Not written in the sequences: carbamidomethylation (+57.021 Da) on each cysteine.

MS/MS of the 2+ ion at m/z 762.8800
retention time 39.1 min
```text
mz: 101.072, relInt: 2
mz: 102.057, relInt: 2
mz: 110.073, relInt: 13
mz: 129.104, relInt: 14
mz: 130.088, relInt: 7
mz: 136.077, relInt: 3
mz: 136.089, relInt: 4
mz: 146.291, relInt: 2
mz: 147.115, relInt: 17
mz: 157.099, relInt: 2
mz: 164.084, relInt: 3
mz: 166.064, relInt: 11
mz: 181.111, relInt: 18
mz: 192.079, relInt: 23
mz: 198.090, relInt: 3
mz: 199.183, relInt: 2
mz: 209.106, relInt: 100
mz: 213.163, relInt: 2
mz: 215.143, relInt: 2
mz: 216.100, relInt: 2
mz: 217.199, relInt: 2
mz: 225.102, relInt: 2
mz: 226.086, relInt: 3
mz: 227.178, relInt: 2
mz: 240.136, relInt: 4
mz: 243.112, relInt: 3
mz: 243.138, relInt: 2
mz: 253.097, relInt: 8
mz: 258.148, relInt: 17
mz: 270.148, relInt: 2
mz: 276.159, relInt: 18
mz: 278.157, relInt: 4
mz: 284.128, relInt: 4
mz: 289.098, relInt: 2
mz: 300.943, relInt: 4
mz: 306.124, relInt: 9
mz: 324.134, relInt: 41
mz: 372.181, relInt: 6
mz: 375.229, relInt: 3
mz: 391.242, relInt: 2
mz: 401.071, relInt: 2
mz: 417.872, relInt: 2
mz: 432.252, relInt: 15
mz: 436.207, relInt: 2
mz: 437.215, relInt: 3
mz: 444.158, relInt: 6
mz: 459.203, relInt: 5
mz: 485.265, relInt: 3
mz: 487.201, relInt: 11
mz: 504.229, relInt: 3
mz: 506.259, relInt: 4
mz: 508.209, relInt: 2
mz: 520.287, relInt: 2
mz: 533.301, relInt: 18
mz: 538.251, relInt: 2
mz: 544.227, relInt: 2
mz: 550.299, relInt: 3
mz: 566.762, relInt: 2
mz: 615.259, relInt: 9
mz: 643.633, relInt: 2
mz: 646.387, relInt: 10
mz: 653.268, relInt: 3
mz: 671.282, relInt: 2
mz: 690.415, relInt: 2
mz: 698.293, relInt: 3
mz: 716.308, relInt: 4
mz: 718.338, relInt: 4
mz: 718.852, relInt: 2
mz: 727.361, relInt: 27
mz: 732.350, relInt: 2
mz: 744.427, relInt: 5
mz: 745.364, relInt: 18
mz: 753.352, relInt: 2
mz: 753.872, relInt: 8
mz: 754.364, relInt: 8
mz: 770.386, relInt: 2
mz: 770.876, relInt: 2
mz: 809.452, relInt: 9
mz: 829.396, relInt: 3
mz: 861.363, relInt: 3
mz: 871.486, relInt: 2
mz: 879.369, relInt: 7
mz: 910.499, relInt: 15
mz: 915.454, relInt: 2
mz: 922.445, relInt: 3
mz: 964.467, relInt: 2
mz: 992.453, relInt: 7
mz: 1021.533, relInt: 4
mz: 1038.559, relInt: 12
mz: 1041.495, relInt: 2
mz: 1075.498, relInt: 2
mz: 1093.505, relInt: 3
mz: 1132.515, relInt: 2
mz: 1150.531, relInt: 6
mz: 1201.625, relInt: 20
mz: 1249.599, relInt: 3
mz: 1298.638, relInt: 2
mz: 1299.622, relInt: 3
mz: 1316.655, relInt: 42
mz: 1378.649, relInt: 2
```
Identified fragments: [(101.072, "immonium Q"), (102.057, "immonium E"), (110.073, "immonium H"), (129.104, "y1-H2O"), (130.088, "y1-NH3"), (136.077, "immonium Y"), (147.115, "y1"), (157.099, "GV internal"), (181.111, "a2"), (209.106, "b2"), (215.143, "LT internal"), (225.102, "HD-CO internal"), (253.097, "HD internal"), (258.148, "y2-H2O"), (276.159, "y2"), (306.124, "b3-H2O"), (324.134, "b3"), (375.229, "y3"), (432.252, "y4"), (459.203, "a4"), (487.201, "b4"), (508.209, "DYQT internal"), (533.301, "y5"), (538.251, "b9-H2O(2+)"), (566.762, "b10-H2O(2+)"), (615.259, "b5"), (646.387, "y6"), (698.293, "b6-H2O"), (716.308, "b6"), (718.852, "y12-NH3(2+)"), (727.361, "y12(2+)"), (753.872, "p-H2O(2+)"), (754.364, "p-NH3(2+)"), (809.452, "y7"), (861.363, "b7-H2O"), (879.369, "b7"), (910.499, "y8"), (964.467, "a8"), (992.453, "b8"), (1021.533, "y9-NH3"), (1038.559, "y9"), (1075.498, "b9-H2O"), (1093.505, "b9"), (1132.515, "b10-H2O"), (1150.531, "b10"), (1201.625, "y10"), (1249.599, "b11"), (1298.638, "y11-H2O"), (1299.622, "y11-NH3"), (1316.655, "y11"), (1378.649, "b12")]
Candidate: AHDYQTYLTGVEK (99%)
PTMs: none | Monoisotopic mass: 1523.7256 Da | Precursor error: +13.0 ppm | Share of listed intensity explained: 76% | Bond coverage: 12 of 12 | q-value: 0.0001 | Precursor neutral mass: 1523.745 Da

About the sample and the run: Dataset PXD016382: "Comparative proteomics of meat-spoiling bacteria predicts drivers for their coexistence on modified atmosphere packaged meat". The peptides come from proteins digested with trypsin. Precursors were fragmented using HCD; instrument: Q Exactive HF-X.